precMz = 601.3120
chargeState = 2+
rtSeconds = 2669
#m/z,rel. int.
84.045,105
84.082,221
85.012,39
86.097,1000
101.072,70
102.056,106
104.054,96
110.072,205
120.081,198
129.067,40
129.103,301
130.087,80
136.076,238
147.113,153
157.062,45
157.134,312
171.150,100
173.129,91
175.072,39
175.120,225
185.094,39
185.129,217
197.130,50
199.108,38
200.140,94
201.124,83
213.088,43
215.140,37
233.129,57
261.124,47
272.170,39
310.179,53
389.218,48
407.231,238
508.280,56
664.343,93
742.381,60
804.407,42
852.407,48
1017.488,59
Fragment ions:
m/z 84.082: imm K-NH3
m/z 86.097: imm L/I
m/z 120.081: imm F
m/z 129.103: y1-H2O
m/z 130.087: y1-NH3
m/z 136.076: imm Y
m/z 147.113: y1
m/z 157.062: internal-SS-H2O
m/z 157.134: a2
m/z 175.072: internal-SS
m/z 185.129: b2
m/z 199.108: internal-TP
m/z 233.129: internal-PY-CO
m/z 261.124: internal-PY
m/z 310.179: y2
m/z 389.218: y3-H2O
m/z 407.231: y3
m/z 508.280: y4
m/z 742.381: y6
m/z 1017.488: y9
Peptide call: LASSTSFTPYK, very strong
Calculated monoisotopic mass: 1200.6027 Da
Precursor error: +5.6 ppm
Share of listed intensity explained: 68%
Neutral mass: 1200.609 Da

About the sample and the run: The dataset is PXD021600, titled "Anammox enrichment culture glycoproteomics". The study covers Candidatus Kuenenia stuttgartensis and Candidatus Brocadia sapporoensis. Conditions of this sample: material: enrichment culture biomass. Digestion enzyme: trypsin. Mass spectrometer Q Exactive, fragmentation HCD.